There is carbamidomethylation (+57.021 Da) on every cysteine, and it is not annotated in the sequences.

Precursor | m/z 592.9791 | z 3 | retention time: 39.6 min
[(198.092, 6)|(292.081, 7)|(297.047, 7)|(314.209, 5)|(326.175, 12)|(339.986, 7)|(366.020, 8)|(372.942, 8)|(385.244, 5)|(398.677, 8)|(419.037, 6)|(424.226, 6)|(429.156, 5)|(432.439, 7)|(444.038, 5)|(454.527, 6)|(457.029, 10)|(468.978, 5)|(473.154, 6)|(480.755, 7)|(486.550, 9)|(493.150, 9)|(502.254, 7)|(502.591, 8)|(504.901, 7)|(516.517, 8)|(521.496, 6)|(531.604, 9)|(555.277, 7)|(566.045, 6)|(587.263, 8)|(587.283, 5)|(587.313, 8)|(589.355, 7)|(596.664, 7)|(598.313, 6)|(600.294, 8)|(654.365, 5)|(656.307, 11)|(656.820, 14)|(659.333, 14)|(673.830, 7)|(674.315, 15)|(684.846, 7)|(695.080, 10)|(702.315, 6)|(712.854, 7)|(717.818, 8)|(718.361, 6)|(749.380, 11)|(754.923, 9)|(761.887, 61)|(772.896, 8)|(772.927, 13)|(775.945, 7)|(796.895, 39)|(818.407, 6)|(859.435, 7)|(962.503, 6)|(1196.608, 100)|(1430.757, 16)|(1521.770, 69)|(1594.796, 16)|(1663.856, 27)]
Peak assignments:
589.355 y5
749.380 y6
962.503 y8
1196.608 y10
656.307 y11++
712.854 y12++
1521.770 y13
796.895 y14++
531.604 y14+++
1663.856 y15
587.313 precursor-NH3+++
Leading candidate: LAAPIDPHNVCMLGIR, 0.99
Modified residues: only the fixed ones
Explained intensity: 38%
Bond coverage: 9 of 15
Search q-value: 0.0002
Protein's organism: Brucella abortus
Observed mass: 1775.915 Da

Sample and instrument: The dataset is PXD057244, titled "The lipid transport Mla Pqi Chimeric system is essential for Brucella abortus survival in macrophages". The sample under study is from Brucella abortus. Recorded for this sample: material: cell lysate; extract: Strep-tag affinity pull-down of MpcA (MagStrep XT beads). enzyme=trypsin. The experiment used timsTOF Pro as its mass spectrometer.